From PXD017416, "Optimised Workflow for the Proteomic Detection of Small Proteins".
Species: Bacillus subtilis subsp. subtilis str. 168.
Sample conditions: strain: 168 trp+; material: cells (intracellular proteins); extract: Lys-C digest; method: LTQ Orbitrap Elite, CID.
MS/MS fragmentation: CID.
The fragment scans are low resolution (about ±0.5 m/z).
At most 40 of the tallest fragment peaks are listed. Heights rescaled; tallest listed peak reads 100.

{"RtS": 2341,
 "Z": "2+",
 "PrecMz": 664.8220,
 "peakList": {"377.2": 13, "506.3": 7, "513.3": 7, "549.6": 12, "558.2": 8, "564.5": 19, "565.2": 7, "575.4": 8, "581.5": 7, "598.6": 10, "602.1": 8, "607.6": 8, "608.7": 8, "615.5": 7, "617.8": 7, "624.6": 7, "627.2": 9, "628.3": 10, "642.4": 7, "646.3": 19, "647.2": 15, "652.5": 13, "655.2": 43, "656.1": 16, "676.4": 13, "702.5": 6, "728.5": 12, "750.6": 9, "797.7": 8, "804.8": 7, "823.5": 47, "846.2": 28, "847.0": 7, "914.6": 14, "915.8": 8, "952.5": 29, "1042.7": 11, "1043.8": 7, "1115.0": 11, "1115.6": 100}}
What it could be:
  NVYEFTDELAK - secure, 99%
Formula: C60H89N13O21
Calculated mass: 1327.6296 Da
Precursor mass error: -0.1 ppm
Explained intensity: 37%
Bonds covered: 5 of 10
Source protein: Protein hit (hit, O07513)
Protein positions: 52-62
Order not fixed by the main ion series: N1-V2, D7-K11
Marked peaks: 575.4: y5, 676.4: y6, 823.5: y7, 952.5: y8, 1115.6: y9, 377.2: b3, 506.3: b4